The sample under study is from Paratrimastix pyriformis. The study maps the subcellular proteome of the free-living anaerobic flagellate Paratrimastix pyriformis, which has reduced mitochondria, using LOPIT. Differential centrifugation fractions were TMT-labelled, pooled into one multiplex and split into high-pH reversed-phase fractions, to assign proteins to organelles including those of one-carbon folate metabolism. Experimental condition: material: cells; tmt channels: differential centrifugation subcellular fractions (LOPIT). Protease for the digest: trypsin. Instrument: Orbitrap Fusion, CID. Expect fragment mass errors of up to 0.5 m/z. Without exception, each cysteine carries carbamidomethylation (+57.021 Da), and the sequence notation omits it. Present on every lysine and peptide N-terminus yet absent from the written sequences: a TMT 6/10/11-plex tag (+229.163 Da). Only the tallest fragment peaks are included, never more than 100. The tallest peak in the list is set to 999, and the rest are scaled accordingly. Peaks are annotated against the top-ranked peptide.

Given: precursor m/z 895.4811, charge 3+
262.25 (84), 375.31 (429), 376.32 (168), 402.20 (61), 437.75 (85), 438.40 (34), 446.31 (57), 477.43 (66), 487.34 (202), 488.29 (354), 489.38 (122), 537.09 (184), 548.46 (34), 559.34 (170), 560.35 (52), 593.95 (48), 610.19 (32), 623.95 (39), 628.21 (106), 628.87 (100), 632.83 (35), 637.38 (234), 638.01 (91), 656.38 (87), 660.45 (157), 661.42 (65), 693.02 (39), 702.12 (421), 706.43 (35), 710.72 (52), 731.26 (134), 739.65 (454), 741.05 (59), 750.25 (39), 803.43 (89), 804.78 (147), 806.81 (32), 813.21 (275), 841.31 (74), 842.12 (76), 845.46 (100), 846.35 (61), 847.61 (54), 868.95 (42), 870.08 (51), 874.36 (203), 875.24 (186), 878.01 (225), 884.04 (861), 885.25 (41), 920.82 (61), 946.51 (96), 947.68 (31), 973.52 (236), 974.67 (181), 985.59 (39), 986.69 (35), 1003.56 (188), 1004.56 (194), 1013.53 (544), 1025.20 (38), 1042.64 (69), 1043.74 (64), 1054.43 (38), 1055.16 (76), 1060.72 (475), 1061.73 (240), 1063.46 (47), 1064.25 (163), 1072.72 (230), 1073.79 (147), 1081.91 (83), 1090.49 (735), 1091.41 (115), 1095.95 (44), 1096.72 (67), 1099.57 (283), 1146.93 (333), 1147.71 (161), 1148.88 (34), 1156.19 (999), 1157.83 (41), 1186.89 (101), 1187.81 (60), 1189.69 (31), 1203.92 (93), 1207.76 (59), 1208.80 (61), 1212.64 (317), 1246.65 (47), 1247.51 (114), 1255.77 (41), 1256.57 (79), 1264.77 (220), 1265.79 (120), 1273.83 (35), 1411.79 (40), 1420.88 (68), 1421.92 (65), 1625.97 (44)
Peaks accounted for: 262.25: y2, 375.31: y3, 488.29: y4, 559.34: y5, 660.45: y6, 845.46: y8, 946.51: y9, 1003.56: y10, 1060.72: y11, 1207.76: y12, 1264.77: y13, 632.83: y13²⁺, 1411.79: y14, 706.43: y14²⁺, 446.31: b2, 656.38: b4, 803.43: b5, 874.36: b6, 973.52: b7, 487.34: b7²⁺, 1072.72: b8, 537.09: b8²⁺, 1186.89: b9, 1273.83: b10, 1420.88: b11, 739.65: b12²⁺, 813.21: b13²⁺, 870.08: b15²⁺, 1212.64: b22²⁺, 985.59: y10-H2O, 1042.64: y11-H2O, 1189.69: y12-H2O, 1146.93: b21-H2O²⁺, 489.38: y4 iso1, 560.35: y5 iso1, 661.42: y6 iso1, 846.35: y8 iso1, 947.68: y9 iso1, 974.67: b7 iso1, 1061.73: y11 iso1, 1073.79: b8 iso1, 1187.81: b9 iso1, 1265.79: y13 iso1, 1421.92: b11 iso1
Leading candidate: TDPLFAVVNSFGFGGTNATAILSR
Certainty: 99%
Mods: only the fixed ones | Molecular formula: C119[13C]4H191N30[15N]O36 | Error: +1.6 ppm | Cleavages seen: 19 of 23 | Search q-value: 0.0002 | From protein: Highly reducing polyketide synthase sdnO (PAPYR_8743, A0ABQ8UFG9) | Taxon: Paratrimastix pyriformis | Precursor neutral mass: 2683.421 Da | Stretches of unproven order: T1-D2, P3-L4, N17-A18, S23-R24